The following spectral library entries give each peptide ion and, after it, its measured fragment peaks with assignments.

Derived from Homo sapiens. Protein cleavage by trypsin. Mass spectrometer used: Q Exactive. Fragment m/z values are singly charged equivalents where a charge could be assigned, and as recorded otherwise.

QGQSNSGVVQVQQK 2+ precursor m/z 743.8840
147.112	13	y1
186.086	15	b2
244.091	11	?
257.123	5	internal QQ
257.159	11	y2-18
258.143	20	y2-17
275.170	25	y2
297.118	27	b3-17
314.144	13	b3
315.165	6	?
357.174	20	?
385.219	15	y3-18
386.206	15	y3-17
388.254	10	?
403.229	21	y3
470.258	5	?
480.185	6	?
501.336	5	?
502.297	28	y4
585.221	12	b6-17
612.344	5	?
613.333	14	y5-17
624.227	8	?
628.378	33	?
630.358	33	y5
726.376	14	?
727.394	12	?
729.425	52	y6
741.317	6	b8-17
839.405	10	b9-18
885.513	36	y8
932.464	16	?
935.419	5	?
940.467	10	?
967.445	10	b10-18
972.538	37	y9
1086.589	27	y10
1173.628	42	y11
1283.668	9	y12-18
1468.748	100	?
Chance of being right: 99%

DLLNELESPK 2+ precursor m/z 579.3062
147.112	16	y1
159.091	10	?
173.128	36	?
175.118	7	?
183.112	8	?
185.164	10	?
187.144	14	?
199.180	7	?
201.123	100	a2
202.081	8	?
213.159	19	?
228.134	9	internal LN
229.118	43	b2
233.164	7	?
235.108	7	?
244.092	8	internal NE
244.165	22	y2
310.176	9	?
329.183	4	?
331.197	28	y3
357.177	10	internal LNE
433.214	8	?
442.229	7	y4-18
460.240	10	y4
567.314	9	?
573.325	13	y5
619.294	8	?
702.368	24	y6
799.391	10	?
816.407	86	y7
827.479	15	?
843.527	7	?
902.526	9	?
912.470	10	y8-17
929.491	66	y8
937.513	14	?
938.495	9	?
943.488	8	?
955.532	6	?
956.531	7	?
Chance of being right: 99%

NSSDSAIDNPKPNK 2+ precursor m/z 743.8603
157.060	5	?
174.087	9	a2
175.119	11	?
185.055	2	b2-17
202.082	15	b2
212.102	5	internal NP
226.155	18	internal PK
261.155	4	y2
272.086	5	b3-17
290.096	5	internal SSD
340.197	5	y3-18
341.181	2	y3-17
358.208	36	y3
369.105	2	?
404.140	4	b4
486.302	2	y4
491.171	2	b5
527.171	4	?
542.293	2	y10^2
545.184	4	b6-17
583.357	13	y5
614.324	25	?
643.325	7	y12^2
657.279	2	b7-18
682.362	2	?
686.838	4	y13^2
697.397	15	y6
725.363	14	?
726.353	9	?
735.845	5	?
812.423	27	y7
820.380	5	?
925.505	25	y8
996.540	16	y9
1083.578	15	y10
1198.599	10	y11
1285.628	15	y12
1408.786	17	?
1468.693	17	?
1486.708	100	precursor
Chance of being right: 99%

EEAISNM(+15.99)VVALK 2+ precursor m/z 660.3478
141.576	3	?
143.116	6	internal VA-28
147.112	7	y1
154.402	2	?
157.132	4	?
171.112	4	internal VA
179.663	2	?
193.322	2	?
213.086	4	?
228.133	13	?
231.096	17	a2
241.080	7	b2-18
259.091	19	b2
260.196	4	y2
260.764	3	?
284.121	4	?
296.522	3	?
310.860	3	?
312.117	20	b3-18
317.582	3	?
330.127	25	b3
331.232	16	y3
397.206	7	?
430.301	5	y4
494.402	3	?
529.359	4	?
560.275	13	?
649.294	4	?
676.408	5	y6
790.450	12	y7
813.487	22	?
877.474	100	y8
990.557	12	y9
1061.589	12	y10
1149.490	6	?
Chance of being right: 99%

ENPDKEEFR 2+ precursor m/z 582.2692
147.112	5	?
173.127	2	?
175.118	7	y1
181.060	5	?
187.071	2	?
199.070	5	?
213.086	7	internal PD
216.097	3	a2
226.082	11	b2-18
244.092	7	b2
249.159	9	?
250.163	10	?
277.154	4	?
278.156	7	?
322.141	4	?
322.187	15	y2
341.179	3	internal PDK
341.218	7	?
348.191	2	?
349.194	4	?
354.685	2	y5^2
443.231	2	?
451.229	6	y3
517.750	4	y8^2
524.758	6	?
536.111	2	?
564.249	3	?
580.271	14	y4
708.366	19	y5
712.337	4	?
713.338	4	?
714.342	16	?
813.415	6	?
823.392	15	y6
884.449	8	?
885.439	9	?
902.436	9	y7-18
920.443	100	y7
1048.504	2	?
1145.518	48	?
Chance of being right: 99%

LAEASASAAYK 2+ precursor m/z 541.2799
147.112	25	y1
157.133	32	a2
171.076	6	?
175.089	20	?
175.118	18	?
185.128	40	b2
189.086	28	?
199.179	25	?
201.086	6	internal AE
203.083	6	?
217.081	35	?
251.150	6	?
260.196	14	?
262.139	6	?
265.116	6	?
310.175	16	y2
374.101	6	?
381.215	6	y3
452.253	6	y4
539.279	17	y5
548.228	7	?
609.942	16	?
686.417	7	?
687.326	6	?
697.351	30	y7
709.427	7	?
710.415	8	?
751.332	31	?
757.452	8	?
766.342	15	?
768.390	53	y8
790.398	8	?
800.417	7	?
823.374	26	?
853.337	39	?
855.328	13	?
864.410	31	?
880.389	100	y9-17
897.430	73	y9
968.461	45	y10
Chance of being right: 99%